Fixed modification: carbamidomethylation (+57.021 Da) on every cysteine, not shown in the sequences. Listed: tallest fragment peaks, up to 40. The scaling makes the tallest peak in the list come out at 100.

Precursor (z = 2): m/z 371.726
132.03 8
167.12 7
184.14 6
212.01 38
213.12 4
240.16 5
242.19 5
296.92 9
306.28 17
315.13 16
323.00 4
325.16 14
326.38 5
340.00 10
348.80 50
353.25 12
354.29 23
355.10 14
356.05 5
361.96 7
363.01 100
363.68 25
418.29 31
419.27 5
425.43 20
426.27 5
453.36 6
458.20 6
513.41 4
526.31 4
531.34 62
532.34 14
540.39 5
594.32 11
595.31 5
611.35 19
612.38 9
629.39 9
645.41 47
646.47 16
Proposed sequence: PNIKSAI
Confidence: almost certain
Calculated mass: 741.4385 Da | Bonds covered: 6 of 6 | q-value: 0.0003 | Source protein: Small ribosomal subunit protein bS20 (rpsT, P21477) | Location: 2-8 | Termini: one end was not made by the enzyme | Residues the ladder does not order: none
Assignments:
| m/z | ion |
|---|---|
| 132.03 | y1 |
| 184.14 | a2 |
| 212.01 | b2 |
| 306.28 | b6^2+ |
| 325.16 | b3 |
| 363.01 | p-H2O^2+ |
| 418.29 | y4 |
| 419.27 | y4 iso1 |
| 453.36 | b4 |
| 513.41 | y5-H2O |
| 531.34 | y5 |
| 532.34 | y5 iso1 |
| 540.39 | b5 |
| 594.32 | b6-NH3 |
| 595.31 | b6-NH3 iso1 |
| 611.35 | b6 |
| 612.38 | b6 iso1 |
| 645.41 | y6 |
| 646.47 | y6 iso1 |

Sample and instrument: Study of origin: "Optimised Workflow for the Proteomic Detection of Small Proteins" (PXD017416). Sample origin: Bacillus subtilis subsp. subtilis str. 168. Sample conditions: strain: 168 trp+; material: cells (intracellular proteins); extract: Arg-C digest; method: LTQ Orbitrap Elite, CID. The data were collected using CID fragmentation. Fragments were measured at unit resolution, so match them within 0.5 m/z.